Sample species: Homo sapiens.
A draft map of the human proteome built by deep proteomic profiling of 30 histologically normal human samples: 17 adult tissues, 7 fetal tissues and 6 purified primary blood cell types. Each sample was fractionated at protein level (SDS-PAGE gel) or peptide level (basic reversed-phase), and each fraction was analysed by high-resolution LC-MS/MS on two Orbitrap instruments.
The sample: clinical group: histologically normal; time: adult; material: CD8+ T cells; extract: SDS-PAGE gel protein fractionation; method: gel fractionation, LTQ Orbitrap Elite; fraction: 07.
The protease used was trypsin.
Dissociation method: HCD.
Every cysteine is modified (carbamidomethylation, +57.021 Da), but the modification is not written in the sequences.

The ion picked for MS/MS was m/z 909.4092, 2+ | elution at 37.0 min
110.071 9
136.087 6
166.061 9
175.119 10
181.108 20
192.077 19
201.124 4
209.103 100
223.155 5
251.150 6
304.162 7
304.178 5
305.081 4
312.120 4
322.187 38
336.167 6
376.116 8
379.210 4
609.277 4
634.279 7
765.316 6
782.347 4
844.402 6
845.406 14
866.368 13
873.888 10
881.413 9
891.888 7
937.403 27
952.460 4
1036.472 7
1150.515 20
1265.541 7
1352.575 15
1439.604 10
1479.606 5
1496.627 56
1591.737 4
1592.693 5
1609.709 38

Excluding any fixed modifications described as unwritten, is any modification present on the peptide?
Negative.

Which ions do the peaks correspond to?
175.12 → y1 +R
304.16 → y2 +E
634.28 → y5 +SNE
765.32 → y6 +M
866.37 → y7 +T
937.40 → y8 +A
1036.47 → y9 +V
1150.52 → y10 +N
1265.54 → y11 +D
1352.58 → y12 +S
1439.60 → y13 +S
1496.63 → y14 +G
1609.71 → y15 +L
873.89 → y16 2+ +H
209.10 → b2 +AH
322.19 → b3 +L
379.21 → b4 +G
782.35 → b8
881.41 → b9 +V
1479.61 → y14-NH3
1592.69 → y15-NH3
304.18 → b3-H2O
181.11 → a2
223.16 → internal HL-CO
251.15 → internal HL
110.07 → immonium H

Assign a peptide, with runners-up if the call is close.
AHLGSSDNVATMSNEER - secure

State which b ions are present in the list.
b2, b3, b4, b8 and b9.

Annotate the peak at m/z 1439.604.
The ion y13 gives the peak at m/z 1439.604; it corresponds to the last 13 residues (SSDNVATMSNEER), charge 1+.

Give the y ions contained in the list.
y1, y2, y5, y6, y7, y8, y9, y10, y11, y12, y13, y14, y15 and y16.